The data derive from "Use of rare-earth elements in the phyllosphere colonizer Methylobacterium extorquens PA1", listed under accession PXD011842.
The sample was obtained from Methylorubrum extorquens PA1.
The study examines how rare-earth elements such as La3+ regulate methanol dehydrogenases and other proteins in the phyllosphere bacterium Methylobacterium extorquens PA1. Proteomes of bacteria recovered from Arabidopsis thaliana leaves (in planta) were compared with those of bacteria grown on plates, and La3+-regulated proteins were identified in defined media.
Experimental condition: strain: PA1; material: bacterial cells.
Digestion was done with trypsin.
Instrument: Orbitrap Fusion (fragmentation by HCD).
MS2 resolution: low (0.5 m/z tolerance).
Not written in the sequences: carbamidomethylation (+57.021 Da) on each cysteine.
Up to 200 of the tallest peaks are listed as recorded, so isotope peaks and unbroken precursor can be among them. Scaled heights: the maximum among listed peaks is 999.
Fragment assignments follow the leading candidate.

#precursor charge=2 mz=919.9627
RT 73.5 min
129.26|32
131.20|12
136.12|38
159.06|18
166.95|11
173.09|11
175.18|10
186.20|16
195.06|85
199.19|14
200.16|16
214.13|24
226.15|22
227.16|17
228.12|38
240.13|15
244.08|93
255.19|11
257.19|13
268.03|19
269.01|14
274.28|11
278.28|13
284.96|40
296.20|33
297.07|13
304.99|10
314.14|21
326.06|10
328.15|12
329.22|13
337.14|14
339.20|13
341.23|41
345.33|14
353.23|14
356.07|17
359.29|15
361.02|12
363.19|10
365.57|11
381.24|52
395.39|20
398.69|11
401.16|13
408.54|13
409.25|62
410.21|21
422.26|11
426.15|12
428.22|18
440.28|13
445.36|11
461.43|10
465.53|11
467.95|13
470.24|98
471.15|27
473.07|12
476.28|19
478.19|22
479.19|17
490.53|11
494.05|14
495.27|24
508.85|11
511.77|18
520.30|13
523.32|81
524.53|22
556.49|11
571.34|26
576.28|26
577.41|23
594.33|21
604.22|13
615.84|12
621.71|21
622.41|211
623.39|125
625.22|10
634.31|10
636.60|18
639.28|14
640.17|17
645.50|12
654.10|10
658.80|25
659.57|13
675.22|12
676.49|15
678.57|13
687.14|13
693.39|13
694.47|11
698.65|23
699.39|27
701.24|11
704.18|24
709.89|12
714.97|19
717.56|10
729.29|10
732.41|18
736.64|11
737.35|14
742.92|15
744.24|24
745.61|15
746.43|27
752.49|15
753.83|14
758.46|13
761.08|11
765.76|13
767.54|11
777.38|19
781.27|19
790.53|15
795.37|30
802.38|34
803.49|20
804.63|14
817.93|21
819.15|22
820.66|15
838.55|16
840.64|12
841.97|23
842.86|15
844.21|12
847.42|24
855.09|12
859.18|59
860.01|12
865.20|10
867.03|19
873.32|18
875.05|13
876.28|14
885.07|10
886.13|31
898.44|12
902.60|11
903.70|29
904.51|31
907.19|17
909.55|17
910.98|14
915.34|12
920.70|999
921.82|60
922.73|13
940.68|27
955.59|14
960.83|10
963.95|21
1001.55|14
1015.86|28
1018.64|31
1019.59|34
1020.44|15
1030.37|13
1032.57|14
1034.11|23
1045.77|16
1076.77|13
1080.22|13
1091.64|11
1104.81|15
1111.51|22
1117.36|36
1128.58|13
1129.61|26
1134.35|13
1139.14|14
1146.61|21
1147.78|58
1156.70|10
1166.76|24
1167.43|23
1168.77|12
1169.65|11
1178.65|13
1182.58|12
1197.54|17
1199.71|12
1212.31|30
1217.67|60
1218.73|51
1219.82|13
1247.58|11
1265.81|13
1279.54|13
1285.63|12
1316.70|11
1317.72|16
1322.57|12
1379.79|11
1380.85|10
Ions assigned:
y2	244.08
y4	470.24
y5	571.34
y8	802.38
y10	1018.64
y11	1146.61
y12	1217.67
y13	1316.70
y13(2+)	658.80
b3	296.20
b4	409.25
b5	523.32
b6	622.41
b7	693.39
y2-H2O	226.15
y11-H2O	1128.58
b10-H2O	1019.59
a4	381.24
a5	495.27
a6	594.33
b4 M+1	410.21
y4 M+1	471.15
b10-H2O M+1	1020.44
y12 M+1	1218.73
Candidate peptides:
1. [-17.0265]-QALLNVAQDTGSSTPEPK - 0.99
Modified residues: cyclisation to pyroglutamate on the N-terminus; Error: +2.8 ppm; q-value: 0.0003; Protein's organism: Methylorubrum extorquens; Neutral mass: 1837.911 Da; Residues the ladder does not order: Q1-L3, D9-T10, G11-S13, P15-E16, P17-K18